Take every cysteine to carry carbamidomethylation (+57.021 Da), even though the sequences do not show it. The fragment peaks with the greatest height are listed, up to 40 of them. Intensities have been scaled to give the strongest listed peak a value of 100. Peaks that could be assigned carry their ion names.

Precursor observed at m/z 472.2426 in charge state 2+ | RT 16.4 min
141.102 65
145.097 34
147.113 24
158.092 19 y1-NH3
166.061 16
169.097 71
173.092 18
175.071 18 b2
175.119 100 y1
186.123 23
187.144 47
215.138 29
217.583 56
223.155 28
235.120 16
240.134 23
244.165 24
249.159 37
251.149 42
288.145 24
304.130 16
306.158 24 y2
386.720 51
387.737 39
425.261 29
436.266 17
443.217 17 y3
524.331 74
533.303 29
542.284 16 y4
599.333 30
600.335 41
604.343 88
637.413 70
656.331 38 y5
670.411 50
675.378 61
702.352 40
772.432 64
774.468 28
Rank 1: SSLNVHMR
Posterior probability: 0.99
PTMs: none
Elemental formula: C38H66N14O12S
Share of listed intensity explained: 15%
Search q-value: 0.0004
Apparently also in the isolation window: APHLVHLR, 2+, precursor 471.79. Ions: b2 (169.097), y3 (425.261), y4 (524.331), y5 (637.413), y6 (774.468)

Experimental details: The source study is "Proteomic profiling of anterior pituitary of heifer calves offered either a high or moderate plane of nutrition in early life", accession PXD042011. Sample source (organism): Bos taurus. Recorded for this sample: material: anterior pituitary; treatment: high plane of nutrition; time: 21 weeks of age. The sample was digested using trypsin. Fragmentation by HCD; spectra measured on Q Exactive HF.